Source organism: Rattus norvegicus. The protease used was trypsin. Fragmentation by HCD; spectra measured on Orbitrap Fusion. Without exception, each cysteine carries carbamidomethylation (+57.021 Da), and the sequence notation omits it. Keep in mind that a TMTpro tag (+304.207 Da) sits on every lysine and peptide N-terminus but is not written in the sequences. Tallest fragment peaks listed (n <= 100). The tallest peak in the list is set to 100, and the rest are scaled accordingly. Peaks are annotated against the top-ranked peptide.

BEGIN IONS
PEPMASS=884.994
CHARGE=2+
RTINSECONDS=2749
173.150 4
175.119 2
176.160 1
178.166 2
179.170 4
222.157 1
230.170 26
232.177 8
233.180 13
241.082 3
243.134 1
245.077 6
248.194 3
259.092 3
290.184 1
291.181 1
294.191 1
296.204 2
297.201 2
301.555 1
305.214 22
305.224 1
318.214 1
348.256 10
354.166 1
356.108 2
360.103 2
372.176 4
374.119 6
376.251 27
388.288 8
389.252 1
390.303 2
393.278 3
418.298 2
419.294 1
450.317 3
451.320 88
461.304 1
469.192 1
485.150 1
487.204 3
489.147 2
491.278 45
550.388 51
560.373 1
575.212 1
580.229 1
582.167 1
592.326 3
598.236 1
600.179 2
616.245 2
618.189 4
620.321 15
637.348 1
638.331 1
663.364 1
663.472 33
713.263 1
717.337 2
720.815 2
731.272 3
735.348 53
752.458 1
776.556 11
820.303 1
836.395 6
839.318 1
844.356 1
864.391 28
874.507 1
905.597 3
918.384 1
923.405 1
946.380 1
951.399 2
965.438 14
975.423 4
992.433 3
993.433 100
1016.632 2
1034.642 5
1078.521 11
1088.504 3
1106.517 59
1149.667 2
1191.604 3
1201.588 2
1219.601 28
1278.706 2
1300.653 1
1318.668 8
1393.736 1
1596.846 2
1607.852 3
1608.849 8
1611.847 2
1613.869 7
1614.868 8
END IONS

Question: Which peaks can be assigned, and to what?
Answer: 241.08 (EE-H2O internal) | 243.13 (EI internal) | 245.08 (DE internal) | 259.09 (EE internal) | 305.21 (intact tag) | 348.26 (a1) | 354.17 (EEI-H2O internal) | 356.11 (EDE-H2O internal) | 360.10 (DED internal) | 372.18 (EEI internal) | 374.12 (EDE internal) | 376.25 (b1) | 451.32 (y1) | 487.20 (DEEI internal) | 489.15 (DEDE internal) | 491.28 (b2) | 550.39 (y2) | 592.33 (a3) | 620.32 (b3) | 663.47 (y3) | 717.34 (b4-H2O) | 735.35 (b4) | 776.56 (y4) | 836.40 (a5) | 864.39 (b5) | 905.60 (y5) | 965.44 (a6) | 975.42 (b6-H2O) | 993.43 (b6) | 1016.63 (y6-H2O) | 1034.64 (y6) | 1078.52 (a7) | 1088.50 (b7-H2O) | 1106.52 (b7) | 1149.67 (y7) | 1191.60 (a8) | 1201.59 (b8-H2O) | 1219.60 (b8) | 1278.71 (y8) | 1300.65 (b9-H2O) | 1318.67 (b9) | 1393.74 (y9)

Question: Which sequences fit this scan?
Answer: ADEDEEIIVK, 0.99

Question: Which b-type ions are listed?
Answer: b1, b2, b3, b4, b5, b6, b7, b8 and b9.

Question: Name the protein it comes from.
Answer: CCZ1 homolog, vacuolar protein trafficking and biogenesis associated (Ccz1, A0A0G2JUB1), residues 423 to 432; number of other genes with the same peptide: 1.

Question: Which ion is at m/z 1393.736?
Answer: m/z 1393.736 is due to y9, that is, the last 9 residues (DEDEEIIVK), charge 1+.